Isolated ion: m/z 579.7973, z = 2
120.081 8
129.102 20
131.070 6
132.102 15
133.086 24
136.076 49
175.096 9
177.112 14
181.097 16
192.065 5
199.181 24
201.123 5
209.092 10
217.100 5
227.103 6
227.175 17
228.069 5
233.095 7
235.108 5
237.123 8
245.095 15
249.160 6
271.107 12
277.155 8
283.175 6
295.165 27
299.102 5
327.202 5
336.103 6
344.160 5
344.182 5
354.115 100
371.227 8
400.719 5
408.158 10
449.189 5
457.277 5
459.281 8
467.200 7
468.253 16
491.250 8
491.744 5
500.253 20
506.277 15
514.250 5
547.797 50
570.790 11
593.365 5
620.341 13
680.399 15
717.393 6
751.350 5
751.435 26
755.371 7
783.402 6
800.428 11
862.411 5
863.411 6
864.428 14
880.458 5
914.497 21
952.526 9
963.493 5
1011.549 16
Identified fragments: y1 +L = 132.102; y2 +Y = 295.165; y5 +KGL = 593.365; y6 +S = 680.399; y7 +A = 751.435; y8 +Y = 914.497; y9 +P = 1011.549; y9^2+ = 506.277; b2 +M(+15.99)P = 245.095; b3 +Y = 408.158; b7 = 751.350; b8 +L = 864.428; b9^2+ +Y = 514.250; y2-H2O = 277.155; b2-CH4SO = 181.097; b3-CH4SO = 344.160; b8-CH4SO = 800.428; b9-CH4SO = 963.493; a2 = 217.100; precursor-CH4SO^2+ = 547.797; precursor-H2O^2+ = 570.790; immonium Y = 136.076
Best match: M(+15.99)PYASKGLYL
Confidence: almost certain, 99%
Other candidates: -
Modifications: oxidation on M1
Formula: C54H83N11O15S
Precursor mass error: +0.8 ppm
Matched intensity: 43%
Cleavages seen: 8 of 9
Observed mass: 1157.580 Da

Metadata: The sample originates from Homo sapiens. The sample: extract: HLA-I bound peptides (immunoprecipitation). No protease digestion was performed before the peptides were measured. These are HCD spectra acquired on Orbitrap Fusion Lumos.